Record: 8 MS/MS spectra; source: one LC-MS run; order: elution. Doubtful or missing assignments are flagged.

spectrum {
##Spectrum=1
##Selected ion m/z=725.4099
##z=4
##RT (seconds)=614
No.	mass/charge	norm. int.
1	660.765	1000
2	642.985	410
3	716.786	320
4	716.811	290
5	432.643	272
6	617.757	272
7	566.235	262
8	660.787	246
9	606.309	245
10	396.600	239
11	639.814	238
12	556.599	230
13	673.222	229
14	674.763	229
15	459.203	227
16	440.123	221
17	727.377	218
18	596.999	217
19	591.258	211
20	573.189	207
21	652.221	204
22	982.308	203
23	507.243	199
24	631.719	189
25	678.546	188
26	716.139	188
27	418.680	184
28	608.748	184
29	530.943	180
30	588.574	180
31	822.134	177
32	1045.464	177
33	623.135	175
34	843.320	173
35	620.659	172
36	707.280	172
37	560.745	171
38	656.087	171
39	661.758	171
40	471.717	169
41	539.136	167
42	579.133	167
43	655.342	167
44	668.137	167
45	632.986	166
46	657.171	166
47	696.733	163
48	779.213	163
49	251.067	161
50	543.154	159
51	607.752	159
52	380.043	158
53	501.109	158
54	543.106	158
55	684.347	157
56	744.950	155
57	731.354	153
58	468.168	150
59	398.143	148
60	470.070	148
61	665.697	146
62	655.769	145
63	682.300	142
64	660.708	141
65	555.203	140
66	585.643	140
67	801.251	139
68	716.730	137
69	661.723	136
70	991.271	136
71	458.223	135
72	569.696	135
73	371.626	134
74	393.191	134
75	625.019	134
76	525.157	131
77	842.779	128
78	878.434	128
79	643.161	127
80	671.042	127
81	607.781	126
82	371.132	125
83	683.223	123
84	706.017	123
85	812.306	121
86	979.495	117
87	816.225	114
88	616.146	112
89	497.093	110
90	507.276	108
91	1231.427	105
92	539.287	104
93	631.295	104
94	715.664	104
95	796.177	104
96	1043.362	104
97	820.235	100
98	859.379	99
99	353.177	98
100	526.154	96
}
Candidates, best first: unidentified

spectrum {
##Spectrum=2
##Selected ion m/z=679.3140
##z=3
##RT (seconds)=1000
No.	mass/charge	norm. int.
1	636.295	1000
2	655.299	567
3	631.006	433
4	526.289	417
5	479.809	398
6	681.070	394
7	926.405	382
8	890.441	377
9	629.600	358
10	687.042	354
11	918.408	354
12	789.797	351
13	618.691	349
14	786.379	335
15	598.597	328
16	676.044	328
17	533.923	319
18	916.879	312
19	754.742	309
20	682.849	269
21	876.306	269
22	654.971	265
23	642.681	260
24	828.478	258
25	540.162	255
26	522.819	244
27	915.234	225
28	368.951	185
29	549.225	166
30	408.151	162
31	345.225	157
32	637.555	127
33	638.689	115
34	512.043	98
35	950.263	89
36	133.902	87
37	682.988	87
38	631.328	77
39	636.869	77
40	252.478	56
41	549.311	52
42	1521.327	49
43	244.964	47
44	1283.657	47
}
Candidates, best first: no confident match

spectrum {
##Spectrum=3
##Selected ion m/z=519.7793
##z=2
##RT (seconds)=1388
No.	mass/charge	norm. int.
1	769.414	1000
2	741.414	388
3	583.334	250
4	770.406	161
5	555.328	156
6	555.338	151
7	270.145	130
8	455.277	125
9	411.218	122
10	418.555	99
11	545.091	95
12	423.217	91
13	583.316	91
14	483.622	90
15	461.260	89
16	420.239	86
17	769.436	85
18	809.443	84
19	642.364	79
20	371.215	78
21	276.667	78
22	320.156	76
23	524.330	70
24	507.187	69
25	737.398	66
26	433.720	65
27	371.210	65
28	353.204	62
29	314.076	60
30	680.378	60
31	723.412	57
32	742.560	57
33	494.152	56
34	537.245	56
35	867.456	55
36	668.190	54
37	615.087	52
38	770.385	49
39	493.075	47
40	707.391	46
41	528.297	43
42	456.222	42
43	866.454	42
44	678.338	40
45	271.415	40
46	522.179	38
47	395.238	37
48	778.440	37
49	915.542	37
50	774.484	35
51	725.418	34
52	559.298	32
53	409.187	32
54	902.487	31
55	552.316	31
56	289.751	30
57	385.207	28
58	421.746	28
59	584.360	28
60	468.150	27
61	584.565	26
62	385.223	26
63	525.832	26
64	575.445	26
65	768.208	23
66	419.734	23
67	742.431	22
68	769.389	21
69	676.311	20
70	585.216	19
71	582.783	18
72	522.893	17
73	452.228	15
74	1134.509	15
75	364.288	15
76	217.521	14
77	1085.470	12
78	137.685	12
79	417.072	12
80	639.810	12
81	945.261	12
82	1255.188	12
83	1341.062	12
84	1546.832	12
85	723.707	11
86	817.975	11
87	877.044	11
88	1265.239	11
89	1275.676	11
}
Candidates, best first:
- GRQLQWPPG (about even, 60%)
Fragment ions: y3 = 270.145, b6 2+ = 385.207, b4 = 455.277, y4 = 456.222, a5 = 555.338, b5 = 583.334, a6 = 741.414, b6 = 769.414, b7 = 866.454

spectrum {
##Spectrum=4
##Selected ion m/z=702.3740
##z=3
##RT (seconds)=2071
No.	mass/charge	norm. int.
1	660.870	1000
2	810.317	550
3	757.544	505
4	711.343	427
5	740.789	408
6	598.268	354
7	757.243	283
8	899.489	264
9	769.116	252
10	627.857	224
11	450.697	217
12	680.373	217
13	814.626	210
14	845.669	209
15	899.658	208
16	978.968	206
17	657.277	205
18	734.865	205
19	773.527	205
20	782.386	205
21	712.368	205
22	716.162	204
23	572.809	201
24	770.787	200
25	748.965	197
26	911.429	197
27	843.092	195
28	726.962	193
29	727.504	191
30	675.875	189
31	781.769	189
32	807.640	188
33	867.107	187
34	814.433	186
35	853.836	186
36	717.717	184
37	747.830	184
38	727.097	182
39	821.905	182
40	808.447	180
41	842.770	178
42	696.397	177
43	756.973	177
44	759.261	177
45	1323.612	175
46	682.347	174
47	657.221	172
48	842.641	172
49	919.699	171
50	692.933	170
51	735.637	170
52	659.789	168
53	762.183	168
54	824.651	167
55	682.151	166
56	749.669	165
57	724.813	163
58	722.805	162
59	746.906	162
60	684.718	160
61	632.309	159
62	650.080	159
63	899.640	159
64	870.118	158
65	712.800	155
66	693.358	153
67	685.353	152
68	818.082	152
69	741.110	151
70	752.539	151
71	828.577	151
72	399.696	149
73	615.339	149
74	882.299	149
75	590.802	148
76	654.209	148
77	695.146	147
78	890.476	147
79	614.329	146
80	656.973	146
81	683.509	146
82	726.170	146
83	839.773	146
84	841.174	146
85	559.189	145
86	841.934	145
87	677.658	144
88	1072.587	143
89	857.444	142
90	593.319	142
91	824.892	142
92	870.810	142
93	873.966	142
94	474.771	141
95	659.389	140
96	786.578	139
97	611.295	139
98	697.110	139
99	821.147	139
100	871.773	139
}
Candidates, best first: not identified

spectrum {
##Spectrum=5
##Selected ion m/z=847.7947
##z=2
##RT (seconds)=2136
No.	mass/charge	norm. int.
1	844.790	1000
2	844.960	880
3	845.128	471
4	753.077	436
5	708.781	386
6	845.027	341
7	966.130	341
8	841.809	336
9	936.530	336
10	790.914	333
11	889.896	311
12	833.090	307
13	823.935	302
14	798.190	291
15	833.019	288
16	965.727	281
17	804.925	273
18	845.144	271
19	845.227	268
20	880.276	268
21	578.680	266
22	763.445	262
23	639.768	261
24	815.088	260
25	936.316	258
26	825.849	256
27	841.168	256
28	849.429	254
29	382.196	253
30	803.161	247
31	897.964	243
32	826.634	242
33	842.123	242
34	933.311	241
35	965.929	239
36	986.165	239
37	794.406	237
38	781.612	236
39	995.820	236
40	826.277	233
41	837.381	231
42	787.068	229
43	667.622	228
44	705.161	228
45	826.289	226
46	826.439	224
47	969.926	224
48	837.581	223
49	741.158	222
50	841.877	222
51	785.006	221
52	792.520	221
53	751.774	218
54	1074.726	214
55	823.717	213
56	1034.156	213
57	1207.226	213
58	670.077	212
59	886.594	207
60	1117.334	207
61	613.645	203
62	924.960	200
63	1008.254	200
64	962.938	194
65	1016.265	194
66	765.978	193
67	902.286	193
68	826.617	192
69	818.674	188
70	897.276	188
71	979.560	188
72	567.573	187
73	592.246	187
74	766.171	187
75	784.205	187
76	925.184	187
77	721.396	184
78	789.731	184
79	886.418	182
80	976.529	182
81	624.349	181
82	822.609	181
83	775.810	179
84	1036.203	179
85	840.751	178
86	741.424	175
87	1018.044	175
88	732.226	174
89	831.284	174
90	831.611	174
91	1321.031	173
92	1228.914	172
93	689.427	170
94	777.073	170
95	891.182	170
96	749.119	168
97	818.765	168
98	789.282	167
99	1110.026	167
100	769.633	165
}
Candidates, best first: no reliable match

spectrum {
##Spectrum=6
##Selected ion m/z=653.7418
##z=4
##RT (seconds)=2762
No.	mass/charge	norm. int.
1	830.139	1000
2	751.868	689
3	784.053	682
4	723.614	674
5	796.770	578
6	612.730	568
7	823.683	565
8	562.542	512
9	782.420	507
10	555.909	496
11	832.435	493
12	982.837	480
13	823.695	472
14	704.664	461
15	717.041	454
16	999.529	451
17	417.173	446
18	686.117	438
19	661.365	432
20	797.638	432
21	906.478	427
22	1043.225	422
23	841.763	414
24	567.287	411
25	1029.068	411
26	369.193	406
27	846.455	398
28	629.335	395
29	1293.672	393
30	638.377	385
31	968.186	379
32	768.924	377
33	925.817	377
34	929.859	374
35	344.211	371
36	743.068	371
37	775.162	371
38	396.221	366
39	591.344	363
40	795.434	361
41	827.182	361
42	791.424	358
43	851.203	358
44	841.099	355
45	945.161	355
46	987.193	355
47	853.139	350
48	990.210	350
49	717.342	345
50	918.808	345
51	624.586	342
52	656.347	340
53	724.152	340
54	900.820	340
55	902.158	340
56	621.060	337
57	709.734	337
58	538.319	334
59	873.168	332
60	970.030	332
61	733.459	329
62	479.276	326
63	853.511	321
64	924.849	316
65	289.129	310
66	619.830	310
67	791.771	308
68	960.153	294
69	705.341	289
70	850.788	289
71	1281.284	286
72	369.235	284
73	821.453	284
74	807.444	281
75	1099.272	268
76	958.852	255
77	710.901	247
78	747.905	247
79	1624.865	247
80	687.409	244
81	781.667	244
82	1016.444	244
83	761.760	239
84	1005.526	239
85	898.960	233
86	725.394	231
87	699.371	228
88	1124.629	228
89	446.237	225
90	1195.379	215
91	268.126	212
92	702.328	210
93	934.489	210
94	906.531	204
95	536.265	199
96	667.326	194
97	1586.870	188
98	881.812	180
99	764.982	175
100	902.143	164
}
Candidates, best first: no peptide assigned

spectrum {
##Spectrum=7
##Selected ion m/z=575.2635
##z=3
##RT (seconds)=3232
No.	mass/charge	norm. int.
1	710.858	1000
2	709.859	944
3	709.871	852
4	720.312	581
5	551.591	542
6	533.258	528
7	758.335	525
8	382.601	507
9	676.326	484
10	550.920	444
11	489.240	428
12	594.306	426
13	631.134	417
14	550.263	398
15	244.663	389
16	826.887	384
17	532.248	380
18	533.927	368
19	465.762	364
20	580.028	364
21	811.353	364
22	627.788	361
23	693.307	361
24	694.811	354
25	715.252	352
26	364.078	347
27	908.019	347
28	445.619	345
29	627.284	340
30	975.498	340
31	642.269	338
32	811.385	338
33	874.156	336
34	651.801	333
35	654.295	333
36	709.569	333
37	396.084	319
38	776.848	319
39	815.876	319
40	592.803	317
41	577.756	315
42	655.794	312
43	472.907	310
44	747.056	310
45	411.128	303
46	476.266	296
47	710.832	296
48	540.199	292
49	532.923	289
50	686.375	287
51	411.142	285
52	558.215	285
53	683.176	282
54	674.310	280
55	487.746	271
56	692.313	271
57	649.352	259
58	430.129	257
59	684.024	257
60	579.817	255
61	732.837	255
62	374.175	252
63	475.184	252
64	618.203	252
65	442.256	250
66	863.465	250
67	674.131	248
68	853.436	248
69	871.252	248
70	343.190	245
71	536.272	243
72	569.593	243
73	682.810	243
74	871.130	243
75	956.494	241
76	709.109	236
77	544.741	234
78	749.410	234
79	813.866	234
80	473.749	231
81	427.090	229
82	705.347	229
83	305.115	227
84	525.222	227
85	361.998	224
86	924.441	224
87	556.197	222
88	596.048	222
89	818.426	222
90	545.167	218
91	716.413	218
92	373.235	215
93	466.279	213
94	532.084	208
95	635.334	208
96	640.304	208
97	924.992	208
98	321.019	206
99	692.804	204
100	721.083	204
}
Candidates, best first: no reliable match

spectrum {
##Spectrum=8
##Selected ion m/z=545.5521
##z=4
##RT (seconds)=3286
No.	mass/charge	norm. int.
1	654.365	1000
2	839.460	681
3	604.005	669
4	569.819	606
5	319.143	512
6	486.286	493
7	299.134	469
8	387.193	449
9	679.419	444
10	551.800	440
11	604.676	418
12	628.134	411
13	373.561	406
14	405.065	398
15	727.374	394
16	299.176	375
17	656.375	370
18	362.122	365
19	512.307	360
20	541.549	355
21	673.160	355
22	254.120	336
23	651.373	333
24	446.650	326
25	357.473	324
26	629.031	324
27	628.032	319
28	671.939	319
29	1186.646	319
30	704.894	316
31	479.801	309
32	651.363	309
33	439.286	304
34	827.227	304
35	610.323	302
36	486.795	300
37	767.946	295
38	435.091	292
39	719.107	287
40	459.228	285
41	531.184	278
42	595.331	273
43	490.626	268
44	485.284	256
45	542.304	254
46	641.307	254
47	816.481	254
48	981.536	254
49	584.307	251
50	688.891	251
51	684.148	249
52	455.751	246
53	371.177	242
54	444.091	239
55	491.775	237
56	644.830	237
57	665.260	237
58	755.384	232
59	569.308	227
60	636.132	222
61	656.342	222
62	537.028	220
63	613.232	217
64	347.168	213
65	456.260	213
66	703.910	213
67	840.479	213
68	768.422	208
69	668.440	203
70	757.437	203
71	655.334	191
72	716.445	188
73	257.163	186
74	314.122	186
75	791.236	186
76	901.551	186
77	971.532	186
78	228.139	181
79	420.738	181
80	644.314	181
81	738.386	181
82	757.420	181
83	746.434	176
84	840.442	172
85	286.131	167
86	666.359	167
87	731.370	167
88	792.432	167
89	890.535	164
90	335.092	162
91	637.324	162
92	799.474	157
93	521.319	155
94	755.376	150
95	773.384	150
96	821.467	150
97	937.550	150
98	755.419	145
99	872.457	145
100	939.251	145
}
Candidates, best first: none found

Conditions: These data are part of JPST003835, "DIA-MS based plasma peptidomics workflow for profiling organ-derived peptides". The material is from Mus musculus. Endogenous peptide extraction from mouse plasma (6 µL equivalent) and organs (400 µg equivalent); timsTOF HT LC-MS with DDA and DIA acquisition; some liver DDA runs compare precursor charge ranges 1-5 and 2-5. Recorded for this sample: material: liver; extract: endogenous peptide extract. Proteolytic digestion was not part of the sample preparation. Instrument of acquisition: timsTOF HT.